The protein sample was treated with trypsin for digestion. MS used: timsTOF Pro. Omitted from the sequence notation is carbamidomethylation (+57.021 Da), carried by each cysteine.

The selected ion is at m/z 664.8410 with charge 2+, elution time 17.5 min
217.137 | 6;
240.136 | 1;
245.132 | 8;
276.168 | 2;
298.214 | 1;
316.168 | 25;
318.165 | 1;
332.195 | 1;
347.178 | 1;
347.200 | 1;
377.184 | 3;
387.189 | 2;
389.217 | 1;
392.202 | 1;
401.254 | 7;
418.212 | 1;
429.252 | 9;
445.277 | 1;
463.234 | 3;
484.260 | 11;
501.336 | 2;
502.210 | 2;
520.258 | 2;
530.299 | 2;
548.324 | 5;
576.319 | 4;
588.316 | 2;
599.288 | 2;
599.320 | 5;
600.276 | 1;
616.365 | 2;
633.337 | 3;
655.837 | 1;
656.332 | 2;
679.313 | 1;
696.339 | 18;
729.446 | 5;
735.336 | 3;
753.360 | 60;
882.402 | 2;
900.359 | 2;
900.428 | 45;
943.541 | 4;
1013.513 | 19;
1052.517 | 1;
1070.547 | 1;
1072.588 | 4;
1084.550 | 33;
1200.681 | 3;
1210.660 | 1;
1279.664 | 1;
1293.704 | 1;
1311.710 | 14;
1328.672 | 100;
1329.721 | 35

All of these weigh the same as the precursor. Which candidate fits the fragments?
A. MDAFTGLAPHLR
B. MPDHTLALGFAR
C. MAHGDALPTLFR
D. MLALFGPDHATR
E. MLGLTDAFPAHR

Best fit: D

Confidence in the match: firm
Interpreted peaks: y2 at 276.17, y3 at 347.20, y4 at 484.26, y5 at 599.29, y6 at 696.34, y7 at 753.36, y7 2+ at 377.18, y8 at 900.43, y9 at 1013.51, y10 at 1084.55, y11 2+ at 599.32, b2 at 245.13, b3 at 316.17, b4 at 429.25, b5 at 576.32, b6 at 633.34, y6-NH3 at 679.31, a2 at 217.14, a4 at 401.25, a5 at 548.32, p-H2O 2+ at 655.84, p-NH3 2+ at 656.33, p at 1328.67, int ALF at 332.20, int ALFG at 389.22, int LALF at 445.28
Apparently also in the isolation window: EKEDVLDQIIK (2+), giving b3 at 387.19, y4 at 501.34, b4 at 502.21, y5 at 616.37, y6 at 729.45, y8 at 943.54, y9 at 1072.59, y10 at 1200.68